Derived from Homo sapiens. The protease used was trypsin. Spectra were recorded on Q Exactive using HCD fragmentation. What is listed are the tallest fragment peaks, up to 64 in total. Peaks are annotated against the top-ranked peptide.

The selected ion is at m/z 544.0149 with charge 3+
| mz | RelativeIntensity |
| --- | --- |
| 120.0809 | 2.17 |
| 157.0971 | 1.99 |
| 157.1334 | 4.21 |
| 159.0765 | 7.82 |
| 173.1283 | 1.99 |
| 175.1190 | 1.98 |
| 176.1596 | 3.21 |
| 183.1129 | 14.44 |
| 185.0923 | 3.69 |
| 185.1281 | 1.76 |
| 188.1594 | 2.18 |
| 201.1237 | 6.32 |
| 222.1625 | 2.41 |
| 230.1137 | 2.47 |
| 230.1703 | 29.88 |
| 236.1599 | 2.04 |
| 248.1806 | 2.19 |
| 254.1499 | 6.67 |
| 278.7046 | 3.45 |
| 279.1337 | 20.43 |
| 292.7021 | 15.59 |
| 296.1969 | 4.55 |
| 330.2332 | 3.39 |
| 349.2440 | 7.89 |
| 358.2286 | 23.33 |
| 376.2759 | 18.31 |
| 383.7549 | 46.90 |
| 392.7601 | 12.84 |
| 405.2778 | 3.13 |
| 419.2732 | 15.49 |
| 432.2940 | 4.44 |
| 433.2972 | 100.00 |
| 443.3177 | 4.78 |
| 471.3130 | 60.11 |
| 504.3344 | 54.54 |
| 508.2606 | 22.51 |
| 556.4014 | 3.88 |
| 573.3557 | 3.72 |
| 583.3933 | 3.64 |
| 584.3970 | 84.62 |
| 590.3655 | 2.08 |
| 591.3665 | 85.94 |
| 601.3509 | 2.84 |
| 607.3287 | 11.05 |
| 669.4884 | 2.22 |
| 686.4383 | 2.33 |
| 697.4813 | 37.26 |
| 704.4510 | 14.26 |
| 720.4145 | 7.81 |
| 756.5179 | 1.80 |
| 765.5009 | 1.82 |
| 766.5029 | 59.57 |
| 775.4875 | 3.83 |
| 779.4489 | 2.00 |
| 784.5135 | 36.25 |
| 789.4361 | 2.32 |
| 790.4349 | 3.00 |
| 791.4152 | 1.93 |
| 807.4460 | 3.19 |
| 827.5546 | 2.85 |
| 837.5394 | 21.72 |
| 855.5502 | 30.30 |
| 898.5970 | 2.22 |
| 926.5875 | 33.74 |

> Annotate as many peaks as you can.
376.28 = y1 +K[TMT6plex], 433.30 = y2 +G, 504.33 = y3 +A, 591.37 = y4 +S, 704.45 = y5 +L, 775.49 = y6 +A, 358.23 = b1 +[TMT6plex]-Q, 471.31 = b2 +L, 584.40 = b3 +L, 697.48 = b4 +L, 784.51 = b5 +S, 855.55 = b6 +A, 926.59 = b7 +A, 573.36 = y4-18, 686.44 = y5-18, 766.50 = b5-18, 837.54 = b6-18, 330.23 = a1, 443.32 = a2, 556.40 = a3, 669.49 = a4, 756.52 = a5, 827.55 = a6, 898.60 = a7, 157.13 = int AL-28, 159.08 = int SA, 173.13 = int LS-28, 183.11 = int LS-18, 185.13 = int AL, 201.12 = int LS, 230.11 = int SAA, 230.17 = cleaved tag

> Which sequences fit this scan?
[TMT6plex]-QLLLSAALSAGK[TMT6plex]
ID confidence: 0.99
Also possible: n/a

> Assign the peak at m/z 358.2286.
m/z 358.2286 represents b1, namely the first residue (Q), charge 1+.